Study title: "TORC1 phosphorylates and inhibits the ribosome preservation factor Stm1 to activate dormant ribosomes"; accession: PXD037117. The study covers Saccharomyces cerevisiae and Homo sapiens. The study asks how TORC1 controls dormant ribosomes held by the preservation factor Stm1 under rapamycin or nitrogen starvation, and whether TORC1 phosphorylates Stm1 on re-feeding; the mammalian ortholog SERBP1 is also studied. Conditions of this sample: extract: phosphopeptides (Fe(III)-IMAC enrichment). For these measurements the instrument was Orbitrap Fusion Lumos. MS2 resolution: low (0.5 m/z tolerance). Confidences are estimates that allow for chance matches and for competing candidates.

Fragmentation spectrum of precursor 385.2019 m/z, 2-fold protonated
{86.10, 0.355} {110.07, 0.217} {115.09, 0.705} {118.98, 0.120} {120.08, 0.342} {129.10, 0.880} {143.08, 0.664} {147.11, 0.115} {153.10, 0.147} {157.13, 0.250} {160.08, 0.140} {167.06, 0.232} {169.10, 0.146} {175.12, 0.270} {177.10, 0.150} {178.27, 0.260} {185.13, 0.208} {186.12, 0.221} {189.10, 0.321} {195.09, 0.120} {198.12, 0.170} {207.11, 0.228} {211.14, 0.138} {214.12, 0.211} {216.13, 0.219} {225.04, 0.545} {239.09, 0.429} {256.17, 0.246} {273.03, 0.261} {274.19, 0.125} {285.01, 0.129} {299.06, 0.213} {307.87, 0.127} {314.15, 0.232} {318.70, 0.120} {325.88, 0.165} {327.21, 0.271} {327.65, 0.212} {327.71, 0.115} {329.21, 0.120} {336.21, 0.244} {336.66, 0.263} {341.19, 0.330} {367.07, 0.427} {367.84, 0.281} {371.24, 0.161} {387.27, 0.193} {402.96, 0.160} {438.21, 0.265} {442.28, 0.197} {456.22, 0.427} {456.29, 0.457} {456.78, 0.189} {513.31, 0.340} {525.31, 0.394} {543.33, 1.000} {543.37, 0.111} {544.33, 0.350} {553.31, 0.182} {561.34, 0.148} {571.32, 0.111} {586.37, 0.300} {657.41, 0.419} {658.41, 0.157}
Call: KKAAGS[Phospho]K [99%]
Precursor mass error: -0.3 ppm; Explained intensity: 30%
Fragment assignments: 129.10 y1-H2O; 147.11 y1; 216.13 y2-H3PO4; 239.09 b2-H2O; 273.03 y3-H3PO4; 314.15 y2; 336.21 prec-H3PO4(2+); 371.24 y3; 438.21 b5-H2O; 442.28 y4; 456.29 b5; 513.31 y5; 525.31 b6-H3PO4; 543.33 y6-H3PO4